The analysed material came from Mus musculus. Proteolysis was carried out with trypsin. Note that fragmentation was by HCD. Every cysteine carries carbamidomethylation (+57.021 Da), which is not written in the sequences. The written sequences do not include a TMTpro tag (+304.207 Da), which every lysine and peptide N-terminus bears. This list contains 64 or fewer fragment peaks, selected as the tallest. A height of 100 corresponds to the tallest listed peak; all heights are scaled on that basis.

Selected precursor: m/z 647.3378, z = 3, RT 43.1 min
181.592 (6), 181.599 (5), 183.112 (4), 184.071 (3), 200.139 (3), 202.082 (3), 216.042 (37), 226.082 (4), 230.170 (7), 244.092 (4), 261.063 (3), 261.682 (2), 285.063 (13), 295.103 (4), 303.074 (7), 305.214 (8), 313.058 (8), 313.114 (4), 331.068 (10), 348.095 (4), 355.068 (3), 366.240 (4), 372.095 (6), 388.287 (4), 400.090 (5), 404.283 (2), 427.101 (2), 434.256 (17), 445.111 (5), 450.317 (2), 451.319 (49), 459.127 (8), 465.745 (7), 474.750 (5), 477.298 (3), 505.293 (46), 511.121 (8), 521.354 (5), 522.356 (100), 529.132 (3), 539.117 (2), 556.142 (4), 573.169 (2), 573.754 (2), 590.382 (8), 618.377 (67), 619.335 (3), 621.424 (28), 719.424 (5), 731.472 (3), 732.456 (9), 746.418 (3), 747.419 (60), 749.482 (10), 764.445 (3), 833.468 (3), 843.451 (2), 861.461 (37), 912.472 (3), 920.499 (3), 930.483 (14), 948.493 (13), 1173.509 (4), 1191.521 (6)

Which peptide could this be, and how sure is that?
EAIENSY(+79.97)QVAK [firm, 98%]

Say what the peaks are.
- 184.07: int. NS-H2O
- 202.08: int. NS
- 216.04: immonium Y(ph)
- 226.08: int. EN-H2O
- 244.09: int. EN
- 261.68: y2++
- 303.07: int. SY(+79.97)-CO
- 305.21: whole tag
- 313.06: int. SY(+79.97)-H2O
- 331.07: int. SY(+79.97)
- 372.10: int. Y(+79.97)Q
- 427.10: int. NSY(+79.97)-H2O
- 434.26: b1
- 445.11: int. NSY(+79.97)
- 451.32: y1
- 459.13: int. SY(+79.97)Q
- 477.30: a2
- 505.29: b2
- 522.36: y2
- 573.17: int. NSY(+79.97)Q
- 590.38: a3
- 618.38: b3
- 621.42: y3
- 719.42: a4
- 731.47: y4-H2O
- 732.46: y4-NH3
- 747.42: b4
- 749.48: y4
- 833.47: a5
- 843.45: b5-H2O
- 861.46: b5
- 920.50: a6
- 930.48: b6-H2O
- 948.49: b6
- 1173.51: b7-H2O
- 1191.52: b7